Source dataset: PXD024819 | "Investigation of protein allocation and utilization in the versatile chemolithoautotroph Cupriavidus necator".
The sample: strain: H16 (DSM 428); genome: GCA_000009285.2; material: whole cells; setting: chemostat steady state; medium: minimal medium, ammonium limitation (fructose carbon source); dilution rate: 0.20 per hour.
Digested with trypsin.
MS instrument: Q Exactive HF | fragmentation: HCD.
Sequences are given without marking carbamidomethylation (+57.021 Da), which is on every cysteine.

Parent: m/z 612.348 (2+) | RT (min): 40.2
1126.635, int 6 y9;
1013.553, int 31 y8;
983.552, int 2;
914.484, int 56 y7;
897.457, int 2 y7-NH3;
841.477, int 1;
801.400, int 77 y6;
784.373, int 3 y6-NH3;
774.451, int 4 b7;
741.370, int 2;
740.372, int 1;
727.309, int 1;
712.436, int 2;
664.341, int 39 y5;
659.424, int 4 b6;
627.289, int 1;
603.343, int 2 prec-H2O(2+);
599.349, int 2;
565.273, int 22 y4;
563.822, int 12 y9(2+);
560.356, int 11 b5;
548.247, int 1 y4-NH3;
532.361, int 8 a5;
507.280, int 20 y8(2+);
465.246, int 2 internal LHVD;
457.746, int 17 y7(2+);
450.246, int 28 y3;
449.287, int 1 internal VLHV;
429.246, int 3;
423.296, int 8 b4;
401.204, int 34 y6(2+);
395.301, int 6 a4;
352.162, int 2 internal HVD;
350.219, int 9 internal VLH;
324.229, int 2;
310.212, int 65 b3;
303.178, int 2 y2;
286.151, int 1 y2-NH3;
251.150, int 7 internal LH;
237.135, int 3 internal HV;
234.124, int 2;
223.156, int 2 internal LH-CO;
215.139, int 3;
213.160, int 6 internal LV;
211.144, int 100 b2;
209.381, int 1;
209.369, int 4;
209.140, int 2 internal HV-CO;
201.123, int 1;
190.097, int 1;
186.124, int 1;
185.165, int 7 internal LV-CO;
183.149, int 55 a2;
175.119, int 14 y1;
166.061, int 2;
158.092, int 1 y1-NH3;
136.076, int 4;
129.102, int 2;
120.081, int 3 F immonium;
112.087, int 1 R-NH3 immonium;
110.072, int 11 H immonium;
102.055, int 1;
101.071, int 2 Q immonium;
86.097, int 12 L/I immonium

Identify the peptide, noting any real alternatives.
PLVLHVDFQR
Assignment confidence: 99%

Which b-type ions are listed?
b2, b3, b4, b5, b6 and b7.